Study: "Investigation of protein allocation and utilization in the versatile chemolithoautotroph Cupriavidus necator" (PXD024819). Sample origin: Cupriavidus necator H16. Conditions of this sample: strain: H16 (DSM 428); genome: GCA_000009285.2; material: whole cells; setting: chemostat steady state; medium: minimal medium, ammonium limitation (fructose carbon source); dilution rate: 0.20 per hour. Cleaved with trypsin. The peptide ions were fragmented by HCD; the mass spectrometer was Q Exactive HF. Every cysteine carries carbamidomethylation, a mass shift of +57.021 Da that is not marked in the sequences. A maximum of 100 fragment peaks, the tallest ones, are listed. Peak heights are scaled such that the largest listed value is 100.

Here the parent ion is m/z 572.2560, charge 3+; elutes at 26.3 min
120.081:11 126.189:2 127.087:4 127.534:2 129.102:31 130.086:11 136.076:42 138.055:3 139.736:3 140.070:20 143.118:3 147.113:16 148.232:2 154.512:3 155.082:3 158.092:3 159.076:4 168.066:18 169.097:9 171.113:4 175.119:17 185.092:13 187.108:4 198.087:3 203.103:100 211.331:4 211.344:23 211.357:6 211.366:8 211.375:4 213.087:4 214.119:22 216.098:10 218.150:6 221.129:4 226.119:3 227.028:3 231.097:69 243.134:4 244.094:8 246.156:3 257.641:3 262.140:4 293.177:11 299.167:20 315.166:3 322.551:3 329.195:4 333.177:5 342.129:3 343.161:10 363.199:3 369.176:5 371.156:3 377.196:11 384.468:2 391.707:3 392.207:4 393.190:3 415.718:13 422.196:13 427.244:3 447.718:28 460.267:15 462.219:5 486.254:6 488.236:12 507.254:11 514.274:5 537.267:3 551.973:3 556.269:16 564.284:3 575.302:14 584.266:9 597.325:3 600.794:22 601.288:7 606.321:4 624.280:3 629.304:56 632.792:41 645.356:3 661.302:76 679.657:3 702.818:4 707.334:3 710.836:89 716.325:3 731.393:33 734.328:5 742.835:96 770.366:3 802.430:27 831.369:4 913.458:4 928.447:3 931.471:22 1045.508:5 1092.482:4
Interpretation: TEYGPGTDM(ox)RVDMAR (prob. 0.80) / TEYGPGTDMRVDM(ox)AR (prob. 0.20)
The doubt is over which residue is modified.
Organism: Cupriavidus necator
Fragment annotation (top candidate): imm(Y) 136.076 | y1-17 158.092 | y1 175.119 | a2 203.103 | b2-18 213.087 | b2 231.097 | y2 246.156 | internal PGTD 371.156 | y3 377.196 | y7-64^2 415.718 | y7^2 447.718 | y10^2 584.266 | y11-64^2 600.794 | y11-17^2 624.280 | y12-64^2 629.304 | y11^2 632.792 | y12^2 661.302 | y13-64^2 710.836 | y13-17^2 734.328 | y13^2 742.835
Probably co-isolated: VNEAGVIEDAK, charge 2, m/z 572.80; its peaks: y1 147.113 | b2 214.119 | y2 218.150 | y3 333.177 | b3 343.161 | y4 462.219 | y5 575.302 | y7 731.393 | y8 802.430 | y9 931.471